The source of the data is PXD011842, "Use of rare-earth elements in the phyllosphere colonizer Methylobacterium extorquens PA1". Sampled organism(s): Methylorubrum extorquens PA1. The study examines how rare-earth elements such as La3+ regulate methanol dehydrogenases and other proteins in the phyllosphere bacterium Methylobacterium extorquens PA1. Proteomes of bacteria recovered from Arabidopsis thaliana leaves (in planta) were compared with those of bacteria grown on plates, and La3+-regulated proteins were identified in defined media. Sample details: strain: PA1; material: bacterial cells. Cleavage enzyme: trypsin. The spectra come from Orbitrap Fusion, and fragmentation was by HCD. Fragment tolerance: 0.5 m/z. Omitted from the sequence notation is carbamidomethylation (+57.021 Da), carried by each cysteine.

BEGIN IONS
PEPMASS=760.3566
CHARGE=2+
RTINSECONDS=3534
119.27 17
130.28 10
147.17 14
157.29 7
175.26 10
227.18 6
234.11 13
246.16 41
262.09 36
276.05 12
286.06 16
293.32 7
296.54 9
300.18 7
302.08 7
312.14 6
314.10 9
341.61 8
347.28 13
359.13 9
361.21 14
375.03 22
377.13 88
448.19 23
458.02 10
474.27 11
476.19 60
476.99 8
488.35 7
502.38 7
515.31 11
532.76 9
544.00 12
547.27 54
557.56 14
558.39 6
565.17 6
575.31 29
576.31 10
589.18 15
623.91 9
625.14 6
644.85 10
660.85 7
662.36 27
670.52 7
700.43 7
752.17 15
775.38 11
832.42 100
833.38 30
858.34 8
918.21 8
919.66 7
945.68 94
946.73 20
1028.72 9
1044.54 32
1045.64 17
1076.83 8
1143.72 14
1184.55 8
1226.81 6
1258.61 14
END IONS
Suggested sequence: TCDVVIGLDADDAR, 99%
Formula: C61H102N18O25S; Matched intensity: 66%; Bond coverage: 11 of 13; Protein match: Methanol oxidation protein MxaJ (mxaJ, A0A2N9AKP6); Taxon: Methylorubrum extorquens; Precursor neutral mass: 1518.699 Da; Order not fixed by the main ion series: T1-C2, A10-D11
Peak assignments: 175.26 (y1), 234.11 (a2), 246.16 (y2), 262.09 (b2), 359.13 (b3-H2O), 361.21 (y3), 377.13 (b3), 448.19 (a4), 476.19 (y4 or b4), 547.27 (y5), 575.31 (b5), 576.31 (b5 iso1), 662.36 (y6), 670.52 (b6-H2O), 775.38 (y7), 832.42 (y8), 833.38 (y8 iso1), 858.34 (b8), 945.68 (y9), 946.73 (y9 iso1), 1044.54 (y10), 1045.64 (y10 iso1), 1143.72 (y11), 1258.61 (y12)